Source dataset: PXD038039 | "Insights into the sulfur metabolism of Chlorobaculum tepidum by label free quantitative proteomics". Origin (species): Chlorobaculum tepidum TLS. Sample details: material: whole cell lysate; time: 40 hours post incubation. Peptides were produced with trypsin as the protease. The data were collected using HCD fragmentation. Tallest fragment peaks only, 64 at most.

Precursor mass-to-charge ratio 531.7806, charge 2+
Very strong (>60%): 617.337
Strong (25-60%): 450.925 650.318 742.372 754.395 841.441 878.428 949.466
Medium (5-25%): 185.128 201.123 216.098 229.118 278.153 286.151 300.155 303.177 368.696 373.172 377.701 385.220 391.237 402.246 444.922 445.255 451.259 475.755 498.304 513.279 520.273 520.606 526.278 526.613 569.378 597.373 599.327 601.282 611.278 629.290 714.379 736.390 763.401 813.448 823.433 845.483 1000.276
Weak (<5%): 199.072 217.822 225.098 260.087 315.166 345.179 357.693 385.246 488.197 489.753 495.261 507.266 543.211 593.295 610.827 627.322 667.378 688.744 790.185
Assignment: IADIGSDLMK 99%
PTMs: none
Precursor mass error: +3.7 ppm
Explained intensity: 23%
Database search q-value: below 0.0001
Protein's organism: Chlorobaculum tepidum
Neutral mass: 1061.547 Da
Order not shown by the fragments: S6-D7, M9-K10
Ion assignments:
- b2, 185.128
- int. GSD, 260.087
- y2, 278.153
- b3, 300.155
- int. DIGS, 373.172
- y3, 391.237
- y5, 593.295
- y6, 650.318
- y7, 763.401
- y8, 878.428
- y9, 949.466
Likely co-fragmented peptide: EDLRDLVHSQVQR/3 at m/z 532.28, with y2 303.177, y3 402.246, y5 617.337, b5 629.290, b6 742.372, y6 754.395, b7 841.441